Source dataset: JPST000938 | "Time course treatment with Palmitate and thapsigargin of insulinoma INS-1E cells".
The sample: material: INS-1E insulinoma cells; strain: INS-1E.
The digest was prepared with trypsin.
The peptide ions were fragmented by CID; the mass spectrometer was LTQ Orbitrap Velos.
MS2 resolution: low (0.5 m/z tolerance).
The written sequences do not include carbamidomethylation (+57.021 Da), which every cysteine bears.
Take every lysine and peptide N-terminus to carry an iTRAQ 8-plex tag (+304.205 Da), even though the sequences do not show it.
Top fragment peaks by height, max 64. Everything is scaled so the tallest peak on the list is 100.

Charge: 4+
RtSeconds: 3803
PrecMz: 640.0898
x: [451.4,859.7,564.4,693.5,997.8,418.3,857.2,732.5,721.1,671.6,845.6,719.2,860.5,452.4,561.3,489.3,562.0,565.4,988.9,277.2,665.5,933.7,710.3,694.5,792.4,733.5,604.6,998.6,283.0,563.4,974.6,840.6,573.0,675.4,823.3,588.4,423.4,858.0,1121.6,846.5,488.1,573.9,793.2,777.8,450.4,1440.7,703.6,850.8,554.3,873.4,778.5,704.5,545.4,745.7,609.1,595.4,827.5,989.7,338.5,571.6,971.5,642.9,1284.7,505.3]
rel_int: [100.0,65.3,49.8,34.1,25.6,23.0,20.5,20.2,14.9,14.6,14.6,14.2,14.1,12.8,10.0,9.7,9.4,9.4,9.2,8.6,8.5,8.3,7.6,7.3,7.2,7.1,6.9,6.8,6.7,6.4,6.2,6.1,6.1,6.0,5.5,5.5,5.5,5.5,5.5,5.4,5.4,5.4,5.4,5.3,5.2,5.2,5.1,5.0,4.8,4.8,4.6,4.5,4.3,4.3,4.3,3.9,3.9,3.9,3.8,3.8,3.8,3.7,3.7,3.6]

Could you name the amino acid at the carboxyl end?
It is lysine (K).

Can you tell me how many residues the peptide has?
Its length is 16 residues.

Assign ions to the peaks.
418.3: b1; 451.4: y1; 452.4: y1 M+1; 489.3: b2; 561.3: b7(2+); 564.4: y2; 565.4: y2 M+1; 642.9: b8(2+); 671.6: b9(2+); 675.4: y3-18; 693.5: y3; 694.5: y3 M+1; 719.2: y9(2+); 721.1: b10(2+); 732.5: b4; 733.5: b4 M+1; 792.4: y10(2+); 827.5: b5-18; 840.6: y4; 845.6: b5; 846.5: b5 M+1; 857.2: y11(2+); 859.7: b12(2+); 974.6: b6; 988.9: b14-18(2+) or b14-17(2+); 997.8: b14(2+); 1121.6: b7; 1284.7: b8; 1440.7: b10

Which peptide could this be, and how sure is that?
IAQDLEM[+15.9949]YGVNYFEIK
ID confidence: very high

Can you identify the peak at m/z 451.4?
The ion at m/z 451.4 is y1, corresponding to the last residue (K), charge 1+.

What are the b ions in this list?
b1, b2, b4, b5, b6, b7, b8, b9, b10, b12 and b14.